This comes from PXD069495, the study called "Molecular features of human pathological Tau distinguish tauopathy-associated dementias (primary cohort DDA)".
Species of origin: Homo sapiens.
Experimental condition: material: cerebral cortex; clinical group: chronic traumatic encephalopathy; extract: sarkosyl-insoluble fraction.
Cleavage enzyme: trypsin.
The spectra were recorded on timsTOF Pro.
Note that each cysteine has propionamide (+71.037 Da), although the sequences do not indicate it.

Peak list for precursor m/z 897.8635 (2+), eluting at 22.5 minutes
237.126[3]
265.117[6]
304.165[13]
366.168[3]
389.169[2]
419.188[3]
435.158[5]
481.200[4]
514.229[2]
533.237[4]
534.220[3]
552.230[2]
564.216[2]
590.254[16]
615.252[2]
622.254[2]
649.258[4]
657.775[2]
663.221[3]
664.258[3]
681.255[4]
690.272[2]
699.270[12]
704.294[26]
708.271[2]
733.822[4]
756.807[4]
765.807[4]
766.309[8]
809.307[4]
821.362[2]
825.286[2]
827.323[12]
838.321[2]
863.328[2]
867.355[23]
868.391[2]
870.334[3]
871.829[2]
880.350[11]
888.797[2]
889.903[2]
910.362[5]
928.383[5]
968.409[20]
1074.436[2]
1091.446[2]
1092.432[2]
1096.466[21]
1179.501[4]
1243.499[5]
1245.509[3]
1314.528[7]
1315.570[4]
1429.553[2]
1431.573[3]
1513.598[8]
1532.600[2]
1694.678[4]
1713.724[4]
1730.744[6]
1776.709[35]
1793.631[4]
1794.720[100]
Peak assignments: a2 237.126; b2 265.117; y2 304.165; b3 366.168; y3 419.188; internal TDAM[Oxidation] 435.158; b4 481.200; y4 533.237; b5-18 534.220; b5 552.230; y5 590.254; y10^2+ 622.254; y11-17^2+ 649.258; y11^2+ 657.775; b6-18 681.255; b6 699.270; y6 704.294; y13-18^2+ 756.807; y13^2+ 765.807; b7-18 809.307; b7 827.323; y14-18^2+ 838.321; y7 867.355; b8-18 910.362; b8 928.383; y8 968.409; b9 1091.446; y9 1096.466; y10-64 1179.501; y10 1243.499; y11 1314.528; y12 1429.553; y13-17 1513.598; p 1794.720
Peptide matches: {"TYTDAM[Oxidation]QTYNGNDER": 0.99}
Chemical formula: C72H107N21O31S | Calculated monoisotopic mass: 1793.7163 Da | Error: -2.1 ppm | Share of listed intensity explained: 73% | Bond coverage: 12 of 14 | Protein match: Tetraspanin-7 (TSPAN7, P41732) | Location: 123-137 | Precursor neutral mass: 1793.712 Da